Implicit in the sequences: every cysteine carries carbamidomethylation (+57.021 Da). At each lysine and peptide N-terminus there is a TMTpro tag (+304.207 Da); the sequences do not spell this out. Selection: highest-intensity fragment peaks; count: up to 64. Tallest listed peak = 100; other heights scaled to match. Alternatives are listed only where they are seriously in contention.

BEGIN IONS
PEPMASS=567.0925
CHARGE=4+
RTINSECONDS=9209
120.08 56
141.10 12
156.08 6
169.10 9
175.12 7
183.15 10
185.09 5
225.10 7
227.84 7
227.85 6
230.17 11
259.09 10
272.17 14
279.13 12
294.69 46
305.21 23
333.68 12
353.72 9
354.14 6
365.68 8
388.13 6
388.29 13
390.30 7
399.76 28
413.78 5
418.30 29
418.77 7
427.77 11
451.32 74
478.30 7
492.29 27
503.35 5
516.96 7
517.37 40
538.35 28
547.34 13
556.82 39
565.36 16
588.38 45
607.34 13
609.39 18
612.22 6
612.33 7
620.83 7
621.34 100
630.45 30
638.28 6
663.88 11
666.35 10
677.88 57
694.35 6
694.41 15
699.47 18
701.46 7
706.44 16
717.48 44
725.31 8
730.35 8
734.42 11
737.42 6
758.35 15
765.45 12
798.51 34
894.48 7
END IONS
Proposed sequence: LVISHEEELIPLHK
Match confidence: confident
Molecular formula: C92[13C]14H175N21[15N]4O28; Calculated monoisotopic mass: 2264.3389 Da; Share of listed intensity explained: 62%; Bonds covered: 13 of 13; Protein's organism: Homo sapiens
Explained peaks: y1 at 451.32 | y2 at 588.38 | y2²⁺ at 294.69 | y3 at 701.46 | y4 at 798.51 | y4²⁺ at 399.76 | y10³⁺ at 516.96 | b1 at 418.30 | b2 at 517.37 | b3 at 630.45 | b4 at 717.48 | b5²⁺ at 427.77 | b6²⁺ at 492.29 | b7²⁺ at 556.82 | b8²⁺ at 621.34 | b9²⁺ at 677.88 | b10²⁺ at 734.42 | b4-H2O at 699.47 | b5-H2O²⁺ at 418.77 | b8-H2O²⁺ at 612.33 | a1 at 390.30 | internal SH at 225.10 | internal EE at 259.09 | internal SHE at 354.14 | internal EEE at 388.13 | tag ion at 305.21

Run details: The sample comes from Homo sapiens. Recorded for this sample: method: TMTpro 18-plex, Orbitrap HCD MS2. Proteins were digested with trypsin. The spectra were recorded with HCD fragmentation.